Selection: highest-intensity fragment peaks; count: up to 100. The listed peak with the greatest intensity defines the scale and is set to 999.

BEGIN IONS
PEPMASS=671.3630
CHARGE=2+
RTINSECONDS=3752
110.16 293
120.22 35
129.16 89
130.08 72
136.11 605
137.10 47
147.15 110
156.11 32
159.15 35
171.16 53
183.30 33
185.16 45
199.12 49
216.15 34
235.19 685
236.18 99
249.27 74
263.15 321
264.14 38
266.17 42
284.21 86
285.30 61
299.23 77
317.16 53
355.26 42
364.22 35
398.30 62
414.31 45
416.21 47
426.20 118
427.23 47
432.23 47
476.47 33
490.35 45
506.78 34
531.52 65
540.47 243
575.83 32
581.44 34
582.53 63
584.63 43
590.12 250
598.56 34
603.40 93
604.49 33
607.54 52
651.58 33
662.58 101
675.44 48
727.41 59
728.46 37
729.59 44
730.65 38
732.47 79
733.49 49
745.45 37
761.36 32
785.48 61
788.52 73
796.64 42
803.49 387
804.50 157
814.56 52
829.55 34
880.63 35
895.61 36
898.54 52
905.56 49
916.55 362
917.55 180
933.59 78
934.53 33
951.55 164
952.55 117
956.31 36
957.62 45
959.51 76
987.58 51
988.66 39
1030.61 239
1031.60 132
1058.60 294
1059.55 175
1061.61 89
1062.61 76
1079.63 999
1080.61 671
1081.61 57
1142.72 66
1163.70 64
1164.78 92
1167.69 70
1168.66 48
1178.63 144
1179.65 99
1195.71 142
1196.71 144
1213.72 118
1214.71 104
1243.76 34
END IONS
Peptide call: YVYIAELLAHK with a sodium ion in place of a proton (+21.982 Da); the site is not settled 0.90
Protein match: Serum paraoxonase/arylesterase 1 (PON1, P27169)
Measured neutral mass: 1340.711 Da
Peaks accounted for:
m/z 110.16: Imm-H
m/z 129.16: y1-H2O
m/z 147.15: y1
m/z 235.19: a2
m/z 263.15: b2
m/z 266.17: y2-H2O
m/z 284.21: y2
m/z 355.26: y3
m/z 398.30: a3
m/z 426.20: b3
m/z 427.23: b3 13C
m/z 540.47: y9 2+
m/z 581.44: y5
m/z 590.12: y10 2+
m/z 662.58: precursor-H2O 2+
m/z 732.47: y6
m/z 761.36: b6
m/z 785.48: y7-H2O
m/z 803.49: y7
m/z 804.50: y7 13C
m/z 898.54: y8-H2O
m/z 916.55: y8
m/z 917.55: y8 13C
m/z 959.51: a8
m/z 987.58: b8
m/z 988.66: b8 13C
m/z 1030.61: a9
m/z 1058.60: b9
m/z 1059.55: b9 13C
m/z 1061.61: y9-H2O
m/z 1079.63: y9
m/z 1080.61: y9 13C
m/z 1167.69: a10
m/z 1178.63: y10
m/z 1179.65: y10 13C
m/z 1195.71: b10

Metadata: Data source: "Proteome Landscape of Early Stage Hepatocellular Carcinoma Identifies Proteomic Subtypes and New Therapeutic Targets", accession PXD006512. Species of origin: Homo sapiens. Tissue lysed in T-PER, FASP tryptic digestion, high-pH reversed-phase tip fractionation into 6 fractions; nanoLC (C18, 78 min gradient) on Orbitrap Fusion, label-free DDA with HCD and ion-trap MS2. Digestion protease: trypsin. Tandem mass spectra were obtained on Orbitrap Fusion by means of HCD fragmentation. Fragment tolerance: 0.5 m/z.